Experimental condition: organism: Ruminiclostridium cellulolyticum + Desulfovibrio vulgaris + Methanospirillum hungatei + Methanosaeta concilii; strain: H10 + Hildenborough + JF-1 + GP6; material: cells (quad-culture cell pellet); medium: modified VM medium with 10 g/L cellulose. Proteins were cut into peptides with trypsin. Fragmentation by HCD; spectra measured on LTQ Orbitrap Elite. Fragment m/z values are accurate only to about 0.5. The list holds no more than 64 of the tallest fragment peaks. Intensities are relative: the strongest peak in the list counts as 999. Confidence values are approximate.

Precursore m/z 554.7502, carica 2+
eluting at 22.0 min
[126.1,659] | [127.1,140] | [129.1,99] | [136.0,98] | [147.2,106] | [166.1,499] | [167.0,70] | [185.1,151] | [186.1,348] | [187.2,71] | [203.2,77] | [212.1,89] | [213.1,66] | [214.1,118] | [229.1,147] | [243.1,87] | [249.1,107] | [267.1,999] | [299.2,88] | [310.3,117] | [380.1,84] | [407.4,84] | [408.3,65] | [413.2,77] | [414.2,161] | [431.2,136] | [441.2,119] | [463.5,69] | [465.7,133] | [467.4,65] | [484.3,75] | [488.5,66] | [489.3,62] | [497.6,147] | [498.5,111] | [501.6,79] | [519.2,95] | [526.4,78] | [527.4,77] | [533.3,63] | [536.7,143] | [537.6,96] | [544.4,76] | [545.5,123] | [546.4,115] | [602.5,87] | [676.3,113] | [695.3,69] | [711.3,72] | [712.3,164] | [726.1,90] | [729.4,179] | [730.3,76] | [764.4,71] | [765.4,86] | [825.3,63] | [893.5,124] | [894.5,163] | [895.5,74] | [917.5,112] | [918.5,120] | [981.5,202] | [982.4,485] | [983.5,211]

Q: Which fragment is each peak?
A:
166.1 → y1 +M(ox)
267.1 → y2 +T
380.1 → y3 +I
229.1 → b2 +NN
431.2 → b4 +SD
544.4 → b5 +I
729.4 → b7 +NA
249.1 → y2-H2O
212.1 → b2-NH3
299.2 → b3-NH3
413.2 → b4-H2O
414.2 → b4-NH3
711.3 → b7-H2O
712.3 → b7-NH3
825.3 → b8-NH3
730.3 → b7 13C

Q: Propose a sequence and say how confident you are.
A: NNSDINAITM(ox)
Assignment confidence: 0.99

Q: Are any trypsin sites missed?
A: The peptide contains none.

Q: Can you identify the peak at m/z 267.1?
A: The ion y2 gives the peak at m/z 267.1; it corresponds to the last 2 residues (TM), charge 1+.

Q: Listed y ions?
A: y1, y2 and y3.

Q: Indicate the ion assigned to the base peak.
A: m/z 267.1 corresponds to y2, i.e. the last 2 residues (TM), charge 1+.